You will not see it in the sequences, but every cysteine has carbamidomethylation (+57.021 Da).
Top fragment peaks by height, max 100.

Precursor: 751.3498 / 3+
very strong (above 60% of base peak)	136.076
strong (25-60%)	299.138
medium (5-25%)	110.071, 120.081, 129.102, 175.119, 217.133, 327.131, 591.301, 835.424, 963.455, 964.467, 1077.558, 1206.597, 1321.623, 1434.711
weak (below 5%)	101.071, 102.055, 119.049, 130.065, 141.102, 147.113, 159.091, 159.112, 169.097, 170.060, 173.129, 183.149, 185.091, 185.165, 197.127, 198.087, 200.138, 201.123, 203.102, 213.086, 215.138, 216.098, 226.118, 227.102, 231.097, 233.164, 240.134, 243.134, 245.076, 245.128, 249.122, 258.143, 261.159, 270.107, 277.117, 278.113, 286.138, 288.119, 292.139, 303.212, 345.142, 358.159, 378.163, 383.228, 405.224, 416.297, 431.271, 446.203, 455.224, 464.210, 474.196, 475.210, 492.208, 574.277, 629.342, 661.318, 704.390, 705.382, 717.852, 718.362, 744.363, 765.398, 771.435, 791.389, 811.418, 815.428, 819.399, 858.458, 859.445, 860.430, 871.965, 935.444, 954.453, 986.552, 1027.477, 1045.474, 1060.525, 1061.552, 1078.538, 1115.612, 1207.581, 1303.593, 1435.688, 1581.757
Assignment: YYGGTEFIDELEMLCQKR (0.99)
Mods: only the fixed ones
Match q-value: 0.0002
Protein match: Serine hydroxymethyltransferase, cytosolic (Shmt1, P50431)
Taxon: Mus musculus
Matched peaks: 175.12 is y1, 303.21 is y2, 431.27 is y3, 591.30 is y4, 704.39 is y5, 835.42 is y6, 964.47 is y7, 1077.56 is y8, 1206.60 is y9, 1321.62 is y10, 661.32 is y10++, 1434.71 is y11, 717.85 is y11++, 1581.76 is y12, 791.39 is y12++, 963.46 is y16++, 327.13 is b2, 574.28 is y4-NH3, 1060.53 is y8-NH3, 1303.59 is y10-H2O, 954.45 is y16-H2O++, 299.14 is a2, 198.09 is internal GGT-H2O, 203.10 is internal TE-CO, 213.09 is internal TE-H2O, 215.14 is internal EL-CO, 216.10 is internal GGT, 231.10 is internal TE, 233.16 is internal FI-CO, 243.13 is internal EL, 245.08 is internal DE, 249.12 is internal EF-CO, 261.16 is internal FI, 270.11 is internal GTE-H2O, 277.12 is internal EF, 278.11 is internal YGG, 288.12 is internal GTE, 345.14 is internal GGTE, 358.16 is internal IDE, 378.16 is internal TEF, 101.07 is immonium Q, 102.06 is immonium E, 120.08 is immonium F, 136.08 is immonium Y

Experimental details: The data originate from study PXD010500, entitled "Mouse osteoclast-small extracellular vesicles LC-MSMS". This sample is of Mus musculus origin. Sample details: strain: RAW264.7; material: small extracellular vesicles from maturing osteoclasts; treatment: RANKL 100 ng/mL and M-CSF 10 ng/mL; medium: alpha-MEM with 10% FBS; extract: 100,000 g pellet, tryptic digest. Proteolytic enzyme: trypsin. These spectra were measured on Q Exactive.